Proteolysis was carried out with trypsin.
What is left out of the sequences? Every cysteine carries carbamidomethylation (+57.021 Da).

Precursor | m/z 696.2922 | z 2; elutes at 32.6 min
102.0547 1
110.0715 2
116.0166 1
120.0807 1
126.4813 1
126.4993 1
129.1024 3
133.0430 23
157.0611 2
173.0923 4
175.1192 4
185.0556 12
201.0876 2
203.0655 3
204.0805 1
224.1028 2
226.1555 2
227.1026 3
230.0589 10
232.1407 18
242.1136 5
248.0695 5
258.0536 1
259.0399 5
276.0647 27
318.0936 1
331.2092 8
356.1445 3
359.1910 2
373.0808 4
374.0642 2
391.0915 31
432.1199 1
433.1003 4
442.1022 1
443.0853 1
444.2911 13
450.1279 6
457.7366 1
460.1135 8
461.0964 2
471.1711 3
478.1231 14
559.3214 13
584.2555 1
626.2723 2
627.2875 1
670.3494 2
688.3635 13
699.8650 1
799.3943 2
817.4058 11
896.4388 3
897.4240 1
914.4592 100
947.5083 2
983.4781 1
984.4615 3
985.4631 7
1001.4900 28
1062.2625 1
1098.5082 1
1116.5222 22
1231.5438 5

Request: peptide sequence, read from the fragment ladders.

Precursor at m/z 696.2922 and 2+, hence neutral mass 1390.570 Da.

y series, C-terminal end first, starting from the mass of water plus a proton (19.018):
y1 175.1192: +156.1014 = R
y2 232.1407: +57.0215 = G
y3 331.2092: +99.0685 = V
y4 444.2911: +113.0819 = L/I
y5 559.3214: +115.0303 = D
y6 688.3635: +129.0421 = E
y7 817.4058: +129.0423 = E
y8 914.4592: +97.0534 = P
y9 1001.4900: +87.0308 = S
y10 1116.5222: +115.0322 = D
y11 1231.5438: +115.0216 = D
What is left from the last y ion to MH+: 160.03 = C(+57.02)

Series: b; read from: N-terminus; start: a proton (1.007):
b2 276.0647: +275.0574 = a gap that may be C(+57.02) + D (this step gives no order)
b3 391.0915: +115.0268 = D
b4 478.1231: +87.0316 = S

Assigned peptide CDDSPEEDLVGR, theoretical mass 1390.567 Da. The ladders do not distinguish L from I.

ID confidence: firm, 99%
Identified fragments: 102.0547 imm. E, 133.0430 a1, 175.1192 y1, 185.0556 int(DS-H2O), 203.0655 int(DS), 227.1026 int(PE), 232.1407 y2, 248.0695 a2, 258.0536 b2-H2O, 276.0647 b2, 318.0936 int(DDS), 331.2092 y3, 356.1445 int(PEE), 373.0808 b3-H2O, 391.0915 b3, 444.2911 y4, 450.1279 a4, 457.7366 y8++, 460.1135 b4-H2O, 471.1711 int(PEED), 478.1231 b4, 559.3214 y5, 584.2555 int(PEEDL), 670.3494 y6-H2O, 688.3635 y6, 799.3943 y7-H2O, 817.4058 y7, 897.4240 y8-NH3, 914.4592 y8, 983.4781 y9-H2O, 984.4615 y9-NH3, 1001.4900 y9, 1098.5082 y10-H2O, 1116.5222 y10, 1231.5438 y11